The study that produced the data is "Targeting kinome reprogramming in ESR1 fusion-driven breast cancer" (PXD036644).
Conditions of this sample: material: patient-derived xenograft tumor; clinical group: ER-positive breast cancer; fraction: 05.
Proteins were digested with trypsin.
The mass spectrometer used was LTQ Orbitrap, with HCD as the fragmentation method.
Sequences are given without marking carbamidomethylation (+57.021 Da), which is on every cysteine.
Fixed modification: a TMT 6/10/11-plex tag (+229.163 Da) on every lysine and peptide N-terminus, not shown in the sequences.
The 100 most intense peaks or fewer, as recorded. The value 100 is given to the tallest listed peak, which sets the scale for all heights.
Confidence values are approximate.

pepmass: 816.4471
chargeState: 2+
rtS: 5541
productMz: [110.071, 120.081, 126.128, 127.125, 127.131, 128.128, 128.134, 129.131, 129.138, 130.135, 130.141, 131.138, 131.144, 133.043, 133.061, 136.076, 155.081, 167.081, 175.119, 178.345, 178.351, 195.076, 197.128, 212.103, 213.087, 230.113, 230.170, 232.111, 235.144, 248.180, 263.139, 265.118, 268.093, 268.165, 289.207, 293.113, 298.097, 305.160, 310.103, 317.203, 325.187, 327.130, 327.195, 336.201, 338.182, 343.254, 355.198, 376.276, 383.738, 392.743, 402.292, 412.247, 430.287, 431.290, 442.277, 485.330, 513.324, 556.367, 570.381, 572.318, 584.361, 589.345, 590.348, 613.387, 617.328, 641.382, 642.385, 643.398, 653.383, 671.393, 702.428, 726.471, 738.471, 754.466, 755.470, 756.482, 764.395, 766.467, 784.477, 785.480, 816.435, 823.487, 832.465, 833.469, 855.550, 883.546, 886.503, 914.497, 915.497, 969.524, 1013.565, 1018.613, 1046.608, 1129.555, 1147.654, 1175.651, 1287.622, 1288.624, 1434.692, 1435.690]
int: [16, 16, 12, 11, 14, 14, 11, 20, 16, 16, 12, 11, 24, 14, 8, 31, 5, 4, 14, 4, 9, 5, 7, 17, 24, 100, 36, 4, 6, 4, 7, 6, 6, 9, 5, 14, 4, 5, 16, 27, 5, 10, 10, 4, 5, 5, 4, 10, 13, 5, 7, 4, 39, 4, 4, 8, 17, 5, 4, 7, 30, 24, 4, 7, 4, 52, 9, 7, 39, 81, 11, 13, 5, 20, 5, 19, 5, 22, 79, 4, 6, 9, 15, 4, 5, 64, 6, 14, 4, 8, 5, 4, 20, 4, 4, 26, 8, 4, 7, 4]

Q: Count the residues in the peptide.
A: Residue count: 13.

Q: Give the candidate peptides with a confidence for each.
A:
* SPVASIVYELNPN (99%)

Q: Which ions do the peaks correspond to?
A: reporter (126.128); reporter (127.125); reporter (127.131); reporter (128.128); reporter (128.134); reporter (129.131); reporter (129.138); reporter (130.135); reporter (130.141); reporter (131.138); reporter (131.144); y1 (133.061); immonium Y (136.076); int. PV (197.128); y2-H2O (212.103); y2-NH3 (213.087); y2 (230.113); whole tag (230.170); int. VY-CO (235.144); int. VY (263.139); int. YE-CO (265.118); int. PVA (268.165); a1 (289.207); int. YE (293.113); b1 (317.203); int. LNP (325.187); y3-NH3 (327.130); int. PVAS (355.198); a3 (485.330); b3 (513.324); a4 (556.367); b4 (584.361); a5 (643.398); b5-H2O (653.383); b5 (671.393); a6 (756.482); b6-H2O (766.467); b6 (784.477); b6 isotope (785.480); a7 (855.550); b7 (883.546); a8 (1018.613); b8 (1046.608); a9 (1147.654); b9 (1175.651)